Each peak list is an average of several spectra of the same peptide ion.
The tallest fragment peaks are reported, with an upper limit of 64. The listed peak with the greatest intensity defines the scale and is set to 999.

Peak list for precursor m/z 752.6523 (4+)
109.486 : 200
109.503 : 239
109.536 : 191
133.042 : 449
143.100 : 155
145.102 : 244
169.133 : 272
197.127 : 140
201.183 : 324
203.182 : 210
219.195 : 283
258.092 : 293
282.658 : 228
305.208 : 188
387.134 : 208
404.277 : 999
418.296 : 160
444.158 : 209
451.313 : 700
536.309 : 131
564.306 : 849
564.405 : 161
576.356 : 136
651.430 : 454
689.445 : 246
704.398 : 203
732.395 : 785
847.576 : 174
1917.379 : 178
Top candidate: (itraq8)-VC(cam)PAPC(cam)EGSC(cam)VLGIIENPVSIK(itraq8) (good, 90%)
Mods: an iTRAQ 8-plex tag on the N-terminus, carbamidomethylation on C2, carbamidomethylation on C6, carbamidomethylation on C10 and an iTRAQ 8-plex tag on K22
Intensity explained: 67%
Cleavages seen: 6 of 21
Source protein: Glutamate synthase 1 [NADH], chloroplastic (GLT1, Q9LV03)
Protein positions: 1798-1819
Protein's organism: Arabidopsis thaliana
Order not fixed by the main ion series: P3-A4, P5-V19
Peak annotations:
mz,ion
133.042,immonium C(cam)
169.133,internal-PV-CO
197.127,internal-PV
258.092,internal-C(cam)P
305.208,cleaved tag
387.134,internal-PC(cam)E
404.277,b1
444.158,internal-PC(cam)EG
451.313,y1
536.309,a2
564.306,b2
564.405,y2
651.430,y3
704.398,a4
732.395,b4

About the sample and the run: The biological source of the sample is Arabidopsis thaliana. Fragmentation type: HCD.